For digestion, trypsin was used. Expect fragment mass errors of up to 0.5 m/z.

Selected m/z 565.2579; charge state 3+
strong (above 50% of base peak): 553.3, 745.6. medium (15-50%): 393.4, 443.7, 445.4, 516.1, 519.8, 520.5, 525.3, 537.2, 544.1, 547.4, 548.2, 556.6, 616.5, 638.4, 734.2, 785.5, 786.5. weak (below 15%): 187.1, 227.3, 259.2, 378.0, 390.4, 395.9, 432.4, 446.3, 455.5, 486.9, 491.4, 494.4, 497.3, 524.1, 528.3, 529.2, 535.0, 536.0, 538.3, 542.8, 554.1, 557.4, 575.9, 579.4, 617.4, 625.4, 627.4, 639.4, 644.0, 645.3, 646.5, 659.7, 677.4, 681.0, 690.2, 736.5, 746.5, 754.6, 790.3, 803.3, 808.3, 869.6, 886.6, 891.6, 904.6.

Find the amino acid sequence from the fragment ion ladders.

Precursor at m/z 565.2579 and 3+, hence neutral mass 1692.752 Da.

y series, C-terminal end first, starting from the mass of water plus a proton (19.018):
y? 390.4: +371.4 = an unassigned stretch
y? 537.2: +146.8 = F
y? 638.4: +101.2 = T
y? 785.5: +147.1 = F
y? 886.6: +101.1 = T
Intact peptide (MH+) less the final y ion: 807.2 = an unassigned stretch

b series, read from the N-terminus, beginning at a proton (1.007):
b? 187.1: +186.1 = a gap consistent with W, or A + D, or E + G, or S + V
b? 445.4: +258.3 = perhaps E + E
b? 544.1: +98.7 = V
b? 645.3: +101.2 = T
b? 808.3: +163.0 = Y

Partial sequence: <gap 186.1><gap 258.3>VTYTFTF<gap 371.4>.

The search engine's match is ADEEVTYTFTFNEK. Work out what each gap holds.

AD accounts for the 186.1 gap (calc. 186.064).
EE accounts for the 258.3 gap (calc. 258.085).
NEK accounts for the 371.4 gap (calc. 371.180).
Peptide mass: 1692.752 Da (calculated).

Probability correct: 99%
Ions assigned:
- 187.1: b2
- 259.2: y2-NH3
- 390.4: y3
- 393.4: y6 2+
- 443.7: y7 2+
- 445.4: b4
- 455.5: b8 2+
- 525.3: y8 2+
- 537.2: y4
- 538.3: y4 isotope
- 544.1: b5
- 575.9: y9 2+
- 579.4: b10 2+
- 625.4: y10 2+
- 638.4: y5
- 639.4: y5 isotope
- 644.0: b11-H2O 2+
- 645.3: b6
- 690.2: y11 2+
- 745.6: y12-H2O 2+
- 754.6: y12 2+
- 785.5: y6
- 786.5: y6 isotope
- 808.3: b7
- 886.6: y7